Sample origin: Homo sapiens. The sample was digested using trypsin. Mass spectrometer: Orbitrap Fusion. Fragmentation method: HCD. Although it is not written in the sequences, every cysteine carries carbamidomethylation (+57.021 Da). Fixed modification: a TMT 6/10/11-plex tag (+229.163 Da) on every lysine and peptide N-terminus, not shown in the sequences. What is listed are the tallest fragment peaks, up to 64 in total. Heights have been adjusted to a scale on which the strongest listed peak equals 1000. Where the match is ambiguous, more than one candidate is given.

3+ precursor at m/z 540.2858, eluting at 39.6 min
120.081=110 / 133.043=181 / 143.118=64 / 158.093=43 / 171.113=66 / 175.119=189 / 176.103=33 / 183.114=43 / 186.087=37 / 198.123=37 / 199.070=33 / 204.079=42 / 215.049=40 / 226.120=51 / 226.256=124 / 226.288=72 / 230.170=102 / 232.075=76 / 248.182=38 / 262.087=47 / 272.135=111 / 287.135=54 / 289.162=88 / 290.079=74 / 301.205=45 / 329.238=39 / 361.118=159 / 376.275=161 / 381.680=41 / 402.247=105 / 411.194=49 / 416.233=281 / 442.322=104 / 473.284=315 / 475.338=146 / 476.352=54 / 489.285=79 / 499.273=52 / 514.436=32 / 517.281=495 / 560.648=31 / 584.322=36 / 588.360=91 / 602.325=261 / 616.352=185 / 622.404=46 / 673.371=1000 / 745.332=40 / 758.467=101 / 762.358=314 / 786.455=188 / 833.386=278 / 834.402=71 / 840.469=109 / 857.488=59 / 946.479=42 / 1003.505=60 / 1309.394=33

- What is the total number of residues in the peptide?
  Peptide length = 13 residues.

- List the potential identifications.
  1. ADTVGLACEAINR (very high)

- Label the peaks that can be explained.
  imm. C(cam) 133.043
GL-CO internal 143.118
y1-NH3 158.093
GL internal 171.113
y1 175.119
AC-CO internal 204.079
whole tag 230.170
AC internal 232.075
CE-CO internal 262.087
y2-NH3 272.135
y2 289.162
CE internal 290.079
b1 301.205
ACE internal 361.118
y6(2+) 381.680
y3 402.247
b2 416.233
y4 473.284
a3 489.285
b3-H2O 499.273
b3 517.281
y5-H2O 584.322
y5 602.325
b4 616.352
b5 673.371
y6-NH3 745.332
y6 762.358
b6 786.455
y7 833.386
b7 857.488
y8 946.479
y9 1003.505

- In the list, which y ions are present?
  y1, y2, y3, y4, y5, y6, y7, y8 and y9.

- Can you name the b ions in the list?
  b1, b2, b3, b4, b5, b6 and b7.